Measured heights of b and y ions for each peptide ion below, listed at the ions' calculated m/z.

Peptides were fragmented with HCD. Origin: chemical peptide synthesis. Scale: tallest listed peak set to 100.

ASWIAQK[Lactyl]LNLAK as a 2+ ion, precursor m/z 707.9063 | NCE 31
m/z 957.573, Int. 100 <y8>
m/z 345.156, Int. 48 <b3>
m/z 445.277, Int. 29 <y4>
m/z 147.113, Int. 26 <y1>
m/z 886.536, Int. 25 <y7>
m/z 1070.657, Int. 24 <y9>
m/z 218.150, Int. 22 <y2>
m/z 558.361, Int. 21 <y5>
m/z 758.477, Int. 19 <y6>
m/z 458.240, Int. 15 <b4>
m/z 331.234, Int. 12 <y3>
m/z 529.277, Int. 9 <b5>
m/z 1256.736, Int. 6 <y10>
m/z 479.290, Int. 4 <y8++>
m/z 443.771, Int. 3 <y7++>
m/z 857.452, Int. 2 <b7>
m/z 634.854, Int. 2 <b11++>
m/z 535.832, Int. 1 <y9++>
m/z 970.536, Int. 1 <b8>
m/z 1197.663, Int. 1 <b10>
m/z 1343.768, Int. 1 <y11>

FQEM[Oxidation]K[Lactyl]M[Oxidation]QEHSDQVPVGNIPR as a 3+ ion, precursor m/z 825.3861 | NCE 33
m/z 752.441, Int. 100 <y7>
m/z 276.134, Int. 20 <b2>
m/z 556.320, Int. 13 <y5>
m/z 376.724, Int. 12 <y7++>
m/z 1181.627, Int. 11 <y11>
m/z 851.510, Int. 10 <y8>
m/z 272.172, Int. 9 <y2>
m/z 979.568, Int. 8 <y9>
m/z 1094.595, Int. 7 <y10>
m/z 655.389, Int. 7 <y6>
m/z 405.177, Int. 6 <b3>
m/z 1318.686, Int. 5 <y12>
m/z 1100.012, Int. 5 <y18++>
m/z 175.119, Int. 5 <y1>
m/z 812.324, Int. 4 <b12++>
m/z 961.973, Int. 4 <y16++>
m/z 659.847, Int. 3 <y12++>
m/z 1035.491, Int. 3 <y17++>
m/z 861.915, Int. 2 <y15++>
m/z 748.295, Int. 2 <b11++>
m/z 499.299, Int. 2 <y4>
m/z 385.256, Int. 2 <y3>
m/z 1156.465, Int. 2 <b8>
m/z 752.328, Int. 2 <b5>
m/z 1447.729, Int. 2 <y13>
m/z 552.212, Int. 1 <b4>
m/z 788.397, Int. 1 <y14++>

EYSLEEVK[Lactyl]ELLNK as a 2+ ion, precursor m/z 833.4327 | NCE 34
m/z 261.156, Int. 100 <y2>
m/z 1173.636, Int. 100 <y9>
m/z 816.483, Int. 98 <y6>
m/z 1044.594, Int. 82 <y8>
m/z 915.551, Int. 67 <y7>
m/z 487.324, Int. 66 <y4>
m/z 374.240, Int. 65 <y3>
m/z 616.366, Int. 59 <y5>
m/z 293.113, Int. 52 <b2>
m/z 1373.752, Int. 47 <y11>
m/z 380.145, Int. 37 <b3>
m/z 147.113, Int. 32 <y1>
m/z 1286.720, Int. 25 <y10>
m/z 493.229, Int. 8 <b4>
m/z 622.272, Int. 6 <b5>
m/z 751.314, Int. 5 <b6>
m/z 1050.499, Int. 5 <b8>
m/z 458.279, Int. 3 <y7++>

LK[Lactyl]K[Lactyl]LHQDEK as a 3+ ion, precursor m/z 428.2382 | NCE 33
m/z 276.155, Int. 100 <y2>
m/z 656.300, Int. 96 <y5>
m/z 147.113, Int. 84 <y1>
m/z 769.384, Int. 79 <y6>
m/z 514.324, Int. 69 <b3>
m/z 585.312, Int. 65 <y8++>
m/z 314.207, Int. 56 <b2>
m/z 519.241, Int. 47 <y4>
m/z 485.254, Int. 43 <y7++>
m/z 391.182, Int. 28 <y3>
m/z 969.500, Int. 26 <y7>
m/z 504.280, Int. 18 <b7++>
m/z 328.654, Int. 14 <y5++>
m/z 385.196, Int. 12 <y6++>
m/z 764.466, Int. 6 <b5>
m/z 446.766, Int. 5 <b6++>
m/z 382.737, Int. 4 <b5++>
m/z 627.408, Int. 3 <b4>

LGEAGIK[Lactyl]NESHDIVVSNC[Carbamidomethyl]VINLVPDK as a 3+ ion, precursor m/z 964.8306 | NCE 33
m/z 1218.115, Int. 100 <b22++>
m/z 371.193, Int. 45 <b4>
m/z 343.198, Int. 20 <y6++>
m/z 1436.702, Int. 16 <b13>
m/z 571.345, Int. 13 <y5>
m/z 147.113, Int. 9 <y1>
m/z 300.155, Int. 7 <b3>
m/z 728.895, Int. 6 <y13++>
m/z 458.261, Int. 5 <y4>
m/z 629.827, Int. 4 <y11++>
m/z 798.472, Int. 4 <y7>
m/z 428.214, Int. 3 <b5>
m/z 359.193, Int. 3 <y3>
m/z 171.113, Int. 3 <b2>
m/z 718.854, Int. 3 <b13++>

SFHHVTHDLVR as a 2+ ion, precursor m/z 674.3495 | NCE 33
m/z 976.532, Int. 100 <y8>
m/z 839.473, Int. 90 <y7>
m/z 372.167, Int. 85 <b3>
m/z 740.405, Int. 70 <y6>
m/z 557.299, Int. 53 <y9++>
m/z 387.271, Int. 43 <y3>
m/z 175.119, Int. 40 <y1>
m/z 488.770, Int. 34 <y8++>
m/z 509.226, Int. 30 <b4>

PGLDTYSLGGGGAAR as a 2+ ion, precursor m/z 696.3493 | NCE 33
m/z 908.458, Int. 100 <y10>
m/z 745.395, Int. 85 <y9>
m/z 545.279, Int. 67 <y7>
m/z 1124.533, Int. 52 <y12>
m/z 1009.506, Int. 50 <y11>
m/z 383.193, Int. 47 <b4>
m/z 155.081, Int. 44 <b2>
m/z 175.119, Int. 37 <y1>
m/z 1294.639, Int. 29 <y14>
m/z 658.363, Int. 29 <y8>
m/z 268.166, Int. 21 <b3>
m/z 1237.617, Int. 13 <y13>
m/z 454.733, Int. 10 <y10++>
m/z 488.258, Int. 9 <y6>
m/z 246.156, Int. 9 <y2>
m/z 619.312, Int. 8 <y13++>
m/z 484.240, Int. 4 <b5>
m/z 734.336, Int. 4 <b7>
m/z 647.304, Int. 3 <b6>

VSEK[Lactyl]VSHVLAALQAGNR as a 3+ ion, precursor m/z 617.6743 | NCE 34
m/z 913.521, Int. 100 <y9>
m/z 800.437, Int. 98 <y8>
m/z 545.279, Int. 92 <y5>
m/z 876.474, Int. 68 <y16++>
m/z 417.220, Int. 67 <y4>
m/z 729.400, Int. 61 <y7>
m/z 658.363, Int. 55 <y6>
m/z 839.426, Int. 47 <b7>
m/z 1012.590, Int. 42 <y10>
m/z 938.494, Int. 40 <b8>
m/z 346.183, Int. 36 <y3>
m/z 1236.681, Int. 32 <y12>
m/z 175.119, Int. 30 <y1>
m/z 1193.652, Int. 28 <b11>
m/z 768.436, Int. 28 <y14++>
m/z 832.958, Int. 25 <y15++>
m/z 187.108, Int. 24 <b2>
m/z 420.217, Int. 23 <b7++>
m/z 1122.615, Int. 20 <b10>
m/z 1149.649, Int. 15 <y11>
m/z 1051.578, Int. 15 <b9>
m/z 575.328, Int. 11 <y11++>
m/z 561.811, Int. 11 <b10++>
m/z 516.266, Int. 11 <b4>
m/z 469.751, Int. 10 <b8++>
m/z 1335.749, Int. 10 <y13>
m/z 618.844, Int. 9 <y12++>
m/z 526.293, Int. 7 <b9++>
m/z 668.378, Int. 6 <y13++>
m/z 329.685, Int. 5 <y6++>
m/z 1306.737, Int. 5 <b12>
m/z 289.162, Int. 4 <y2>
m/z 702.367, Int. 3 <b6>
m/z 273.143, Int. 3 <y5++>
m/z 597.330, Int. 2 <b11++>
m/z 316.150, Int. 2 <b3>
m/z 457.264, Int. 2 <y9++>